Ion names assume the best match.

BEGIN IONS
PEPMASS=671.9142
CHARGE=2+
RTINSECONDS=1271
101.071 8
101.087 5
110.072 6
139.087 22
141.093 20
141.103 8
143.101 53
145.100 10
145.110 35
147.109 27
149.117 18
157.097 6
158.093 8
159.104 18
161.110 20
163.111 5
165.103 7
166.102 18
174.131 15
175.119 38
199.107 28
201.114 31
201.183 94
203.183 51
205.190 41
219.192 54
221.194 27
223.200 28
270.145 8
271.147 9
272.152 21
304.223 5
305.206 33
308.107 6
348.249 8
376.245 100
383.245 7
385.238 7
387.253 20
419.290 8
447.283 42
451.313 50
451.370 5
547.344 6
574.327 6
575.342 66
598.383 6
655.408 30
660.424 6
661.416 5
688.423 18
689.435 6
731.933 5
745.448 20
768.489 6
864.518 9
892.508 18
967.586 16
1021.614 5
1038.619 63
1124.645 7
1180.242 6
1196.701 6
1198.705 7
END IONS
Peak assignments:
101.071	immonium Q
348.249	a1
376.245	b1
419.290	a2
447.283	b2
451.313	y1
547.344	a3
575.342	b3
598.383	y2
655.408	y3
688.423	b4
745.448	b5
768.489	y4
864.518	a6
892.508	b6
967.586	y6
Candidates:
1. (itraq8)-AAQLGFK(itraq8) (prob. 0.98)
Elemental formula: C48[13C]14H103N15[15N]2O15 | Precursor mass error: -6.8 ppm | Explained intensity: 31% | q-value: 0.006 | Order not shown by the fragments: none

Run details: Proteins were proteolysed with trypsin. The peptides were measured on Q Exactive.